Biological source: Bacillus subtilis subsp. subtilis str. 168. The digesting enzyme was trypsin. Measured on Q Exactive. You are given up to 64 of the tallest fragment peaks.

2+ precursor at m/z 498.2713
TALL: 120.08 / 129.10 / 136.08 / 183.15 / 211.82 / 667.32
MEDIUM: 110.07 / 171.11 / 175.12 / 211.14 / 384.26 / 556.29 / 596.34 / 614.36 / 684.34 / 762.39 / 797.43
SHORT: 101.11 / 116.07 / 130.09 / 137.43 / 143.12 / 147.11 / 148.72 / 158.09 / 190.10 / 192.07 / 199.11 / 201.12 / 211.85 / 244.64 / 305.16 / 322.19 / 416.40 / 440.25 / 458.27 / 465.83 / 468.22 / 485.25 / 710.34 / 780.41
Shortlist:
#1 TPLQAYFR - 99%
Mods: none
Formula: C47H70N12O12
Calculated mass: 994.5236 Da
Explained intensity: 59%
Bonds covered: 6 of 7
Source protein: Iron-sulfur cluster assembly protein SufB (sufB, O32162)
Taxon: Bacillus subtilis
Measured neutral mass: 994.528 Da
Specificity: one end was not made by the enzyme
Identified fragments: Imm-F at 120.08, Imm-Y at 136.08, y1-NH3 at 158.09, a2 at 171.11, y1 at 175.12, int PL-CO at 183.15, b2 at 199.11, int PL at 211.14, y2-NH3 at 305.16, y2 at 322.19, b4 at 440.25, y3-NH3 at 468.22, y3 at 485.25, y4 at 556.29, y5-NH3 at 667.32, y5 at 684.34, y6-NH3 at 780.41, y6 at 797.43